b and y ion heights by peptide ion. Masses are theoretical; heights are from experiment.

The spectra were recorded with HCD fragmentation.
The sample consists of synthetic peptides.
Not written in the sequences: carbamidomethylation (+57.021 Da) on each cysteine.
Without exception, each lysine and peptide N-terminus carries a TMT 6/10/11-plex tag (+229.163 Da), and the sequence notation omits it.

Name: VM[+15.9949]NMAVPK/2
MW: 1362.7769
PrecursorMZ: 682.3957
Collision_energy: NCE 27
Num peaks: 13
329.239 260 b1
376.276 80 y1
473.328 999 y2
476.274 40 b2
572.397 160 y3
590.317 40 b3
643.434 120 y4
721.357 70 b4
774.474 30 y5
792.395 110 b5
888.517 30 y6
891.463 250 b6
1035.553 40 y7

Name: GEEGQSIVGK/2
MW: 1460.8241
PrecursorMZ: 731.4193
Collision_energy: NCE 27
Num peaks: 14
287.192 150 b1
376.276 240 y1
416.234 400 b2
433.297 999 y2
532.366 609 y3
545.277 519 b3
602.298 120 b4
645.450 170 y4
817.389 270 b6
860.540 70 y6
917.562 320 y7
930.473 340 b7
1029.541 340 b8
1086.563 60 b9

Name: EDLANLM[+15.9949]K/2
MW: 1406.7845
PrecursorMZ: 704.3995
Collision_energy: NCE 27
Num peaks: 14
359.213 270 b1
376.276 250 y1
474.240 999 b2
523.311 160 y2
587.324 250 b3
636.395 90 y3
658.361 280 b4
750.438 160 y4
772.404 220 b5
821.475 120 y5
885.488 200 b6
934.559 280 y6
1032.523 70 b7
1049.586 110 y7

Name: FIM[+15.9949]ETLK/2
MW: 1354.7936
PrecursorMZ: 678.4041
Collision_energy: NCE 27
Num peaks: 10
376.276 649 y1
377.239 999 b1
489.360 230 y2
490.323 639 b2
590.407 569 y3
719.450 300 y4
766.401 270 b4
866.485 380 y5
867.448 130 b5
979.570 280 y6

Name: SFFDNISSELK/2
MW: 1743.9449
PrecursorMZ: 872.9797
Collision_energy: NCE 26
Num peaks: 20
317.202 220 b1
376.276 380 y1
464.271 180 b2
489.360 310 y2
611.339 160 b3
618.402 80 y3
705.434 150 y4
726.366 999 b4
792.466 450 y5
840.409 200 b5
905.551 110 y6
953.493 320 b6
1019.593 869 y7
1040.525 110 b7
1127.557 50 b8
1134.620 160 y8
1256.600 210 b9
1281.689 160 y9
1369.684 170 b10
1428.757 130 y10

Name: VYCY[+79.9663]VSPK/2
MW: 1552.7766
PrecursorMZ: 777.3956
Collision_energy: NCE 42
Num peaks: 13
329.239 749 b1
376.276 410 y1
473.328 999 y2
492.302 310 b2
560.361 360 y3
652.333 330 b3
659.429 90 y4
895.362 180 b4
902.459 30 y5
994.431 90 b5
1062.489 30 y6
1081.463 40 b6
1225.553 20 y7

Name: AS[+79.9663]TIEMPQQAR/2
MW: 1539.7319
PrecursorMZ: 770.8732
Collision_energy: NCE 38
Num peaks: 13
175.119 999 y1
246.156 150 y2
301.207 739 b1
468.206 90 b2
502.273 60 y4
599.326 559 y5
682.337 60 b4
730.366 919 y6
811.380 210 b5
859.409 290 y7
942.421 120 b6
972.493 190 y8
1073.541 230 y9

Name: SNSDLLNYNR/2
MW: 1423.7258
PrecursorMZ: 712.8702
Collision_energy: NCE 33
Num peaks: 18
175.119 480 y1
289.162 70 y2
317.202 190 b1
431.245 110 b2
452.225 90 y3
518.277 60 b3
566.268 80 y4
633.304 999 b4
679.352 70 y5
746.388 430 b5
792.436 639 y6
859.472 230 b6
907.463 40 y7
973.515 220 b7
994.495 50 y8
1108.538 90 y9
1136.578 50 b8
1250.621 90 b9

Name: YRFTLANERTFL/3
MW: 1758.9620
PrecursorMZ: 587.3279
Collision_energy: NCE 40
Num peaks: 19
132.102 344 y1
275.171 861 b2(2+)
279.170 344 y2
393.234 321 b1
399.229 287 b4(2+)
455.771 333 b5(2+)
491.290 321 b6(2+)
536.319 379 y4
548.311 781 b7(2+)
612.832 746 b8(2+)
665.362 253 y5
779.405 539 y6
797.451 69 b4
850.442 999 y7
963.526 310 y8
981.572 69 b6
1064.573 161 y9
1211.642 115 y10
1224.657 69 b8

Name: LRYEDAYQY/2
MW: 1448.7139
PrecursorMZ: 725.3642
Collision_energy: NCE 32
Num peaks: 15
182.081 110 y1
310.140 90 y2
343.254 30 b1
396.234 80 b4(2+)
453.748 909 b5(2+)
489.266 280 b6(2+)
499.355 30 b2
570.798 430 b7(2+)
634.827 999 b8(2+)
791.461 50 b4
906.488 480 b5
977.525 380 b6
1107.474 30 y8
1140.589 559 b7
1268.647 110 b8

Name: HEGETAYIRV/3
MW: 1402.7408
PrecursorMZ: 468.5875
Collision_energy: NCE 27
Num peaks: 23
118.086 30 y1
184.118 60 b1(2+)
248.639 170 b2(2+)
274.187 90 y2
275.671 70 y4(2+)
277.150 500 b3(2+)
311.190 40 y5(2+)
341.672 909 b4(2+)
361.713 90 y6(2+)
367.229 470 b1
387.271 310 y3
392.195 629 b5(2+)
427.714 190 b6(2+)
496.272 140 b2
550.335 999 y4
553.293 160 b3
621.372 679 y5
682.336 320 b4
722.420 490 y6
783.383 70 b5
851.462 50 y7
854.421 60 b6
908.484 60 y8

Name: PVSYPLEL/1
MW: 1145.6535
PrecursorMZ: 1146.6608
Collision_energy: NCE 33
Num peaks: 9
327.223 20 b1
426.291 500 b2
471.281 90 y4
513.323 999 b3
634.345 50 y5
676.387 899 b4
773.440 80 b5
886.524 150 b6
1015.566 260 b7